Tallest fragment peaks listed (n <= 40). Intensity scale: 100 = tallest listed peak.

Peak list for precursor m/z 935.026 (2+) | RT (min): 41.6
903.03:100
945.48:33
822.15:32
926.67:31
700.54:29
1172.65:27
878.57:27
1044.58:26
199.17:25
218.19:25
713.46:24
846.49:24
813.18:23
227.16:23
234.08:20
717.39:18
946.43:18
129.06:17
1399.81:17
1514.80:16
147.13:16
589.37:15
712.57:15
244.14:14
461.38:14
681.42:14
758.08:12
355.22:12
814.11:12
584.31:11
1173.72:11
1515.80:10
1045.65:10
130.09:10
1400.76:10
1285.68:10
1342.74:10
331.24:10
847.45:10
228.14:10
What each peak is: 129.06 [y_1-H2O], 147.13 [y_1], 199.17 [a_2], 227.16 [b_2], 234.08 [y_2], 355.22 [b_3], 461.38 [y_4], 584.31 [b_6], 589.37 [y_5], 700.54 [y_13²⁺], 717.39 [y_6], 758.08 [y_14²⁺], 822.15 [y_15²⁺], 846.49 [y_7], 847.45 [y_7 isotope], 878.57 [y_16²⁺], 945.48 [y_8], 946.43 [y_8 isotope], 1044.58 [y_9], 1045.65 [y_9 isotope], 1172.65 [y_10], 1173.72 [y_10 isotope], 1285.68 [y_11], 1342.74 [y_12], 1399.81 [y_13], 1400.76 [y_13 isotope], 1514.80 [y_14], 1515.80 [y_14 isotope]
Sequence: ILQDGGLQVVEKQNLSK 0.99
Elemental formula: C81H141N23O27 | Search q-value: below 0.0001 | Residues the ladder does not order: N14-L15

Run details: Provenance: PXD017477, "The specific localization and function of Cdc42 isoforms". The sample derives from Homo sapiens. Conditions of this sample: strain: HEK; material: cell lysate; extract: GFP-Trap immunoprecipitation, on-bead trypsin/LysC digest; time: 2 days after transfection. Digestion enzyme: trypsin. How were the spectra acquired? On Orbitrap Fusion, using HCD. Fragment m/z values are accurate only to about 0.5.